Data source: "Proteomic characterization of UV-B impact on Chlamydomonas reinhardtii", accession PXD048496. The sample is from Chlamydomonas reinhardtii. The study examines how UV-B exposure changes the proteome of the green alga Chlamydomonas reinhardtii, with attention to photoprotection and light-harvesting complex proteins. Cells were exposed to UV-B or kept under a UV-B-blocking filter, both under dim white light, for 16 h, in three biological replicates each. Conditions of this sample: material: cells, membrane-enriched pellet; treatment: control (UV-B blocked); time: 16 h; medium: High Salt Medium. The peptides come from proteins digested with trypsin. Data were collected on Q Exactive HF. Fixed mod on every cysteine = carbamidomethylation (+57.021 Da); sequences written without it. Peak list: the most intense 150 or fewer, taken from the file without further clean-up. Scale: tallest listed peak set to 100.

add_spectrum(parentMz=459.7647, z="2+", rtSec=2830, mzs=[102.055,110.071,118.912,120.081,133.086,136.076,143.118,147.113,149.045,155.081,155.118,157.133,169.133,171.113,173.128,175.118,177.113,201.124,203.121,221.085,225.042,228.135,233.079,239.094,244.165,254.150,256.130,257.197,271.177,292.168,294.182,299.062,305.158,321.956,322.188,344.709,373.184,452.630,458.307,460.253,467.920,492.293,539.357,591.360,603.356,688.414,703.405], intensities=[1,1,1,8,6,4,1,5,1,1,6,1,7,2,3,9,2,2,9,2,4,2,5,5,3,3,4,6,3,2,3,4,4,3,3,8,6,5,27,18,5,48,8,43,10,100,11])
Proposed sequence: VMPVGLFR
Chance of being right: 0.99
Could also be: none
PTMs: none
Theoretical neutral mass: 917.5157 Da
Error: -0.9 ppm
Share of listed intensity explained: 58%
Bond coverage: 5 of 7
From protein: Uncharacterized protein (CHLRE_16g678000v5, A0A2K3CV95)
Position in protein: 282-289
Species: Chlamydomonas reinhardtii
Precursor neutral mass: 917.515 Da
Peak assignments: 120.081 (immonium F); 143.118 (int(GL-CO)); 171.113 (int(GL)); 175.118 (y1); 203.121 (a2); 254.150 (int(PVG)); 305.158 (y2-NH3); 322.188 (y2); 344.709 (y6++); 492.293 (y4); 591.360 (y5); 688.414 (y6)